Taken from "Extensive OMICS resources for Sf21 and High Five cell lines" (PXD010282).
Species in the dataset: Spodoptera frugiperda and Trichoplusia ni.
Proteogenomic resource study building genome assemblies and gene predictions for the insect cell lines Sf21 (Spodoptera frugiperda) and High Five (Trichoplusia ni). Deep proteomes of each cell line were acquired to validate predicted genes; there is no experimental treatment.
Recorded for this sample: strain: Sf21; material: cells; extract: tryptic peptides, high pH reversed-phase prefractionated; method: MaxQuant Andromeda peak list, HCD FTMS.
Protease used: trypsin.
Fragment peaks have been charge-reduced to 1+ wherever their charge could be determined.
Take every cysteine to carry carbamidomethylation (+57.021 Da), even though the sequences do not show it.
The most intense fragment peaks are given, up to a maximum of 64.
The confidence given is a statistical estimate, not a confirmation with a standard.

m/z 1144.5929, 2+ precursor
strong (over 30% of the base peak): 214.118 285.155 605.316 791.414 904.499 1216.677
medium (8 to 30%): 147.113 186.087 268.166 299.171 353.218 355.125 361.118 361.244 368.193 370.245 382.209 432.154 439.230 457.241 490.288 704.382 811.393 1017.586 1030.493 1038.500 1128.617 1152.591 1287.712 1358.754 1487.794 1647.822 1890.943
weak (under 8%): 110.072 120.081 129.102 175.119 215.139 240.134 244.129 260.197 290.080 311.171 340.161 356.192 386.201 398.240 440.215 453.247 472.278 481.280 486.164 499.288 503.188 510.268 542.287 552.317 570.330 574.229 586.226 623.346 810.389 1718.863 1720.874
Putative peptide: VNAITAACEAAAQILSVDETIK, probability 0.99
PTMs: only the fixed ones
Monoisotopic mass: 2287.1730 Da
Bond coverage: 19 of 21
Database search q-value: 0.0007
Peak identities: 129.10 y1-H2O; 147.11 y1; 186.09 int NA; 214.12 b2; 215.14 int IT; 244.13 int TAA; 260.20 y2; 285.16 b3; 290.08 int CE; 299.17 int NAI; 361.12 int ACE; 361.24 y3; 370.25 a4; 398.24 b4; 432.15 int AACE; 472.28 y4-H2O; 481.28 b5-H2O; 490.29 y4; 499.29 b5; 552.32 b6-H2O; 570.33 b6; 605.32 y5; 623.35 b7-H2O; 704.38 y6; 791.41 y7; 904.50 y8; 1017.59 y9; 1128.62 y10-NH3; 1216.68 y11; 1287.71 y12; 1358.75 y13; 1487.79 y14; 1647.82 y15; 1718.86 y16; 1890.94 y18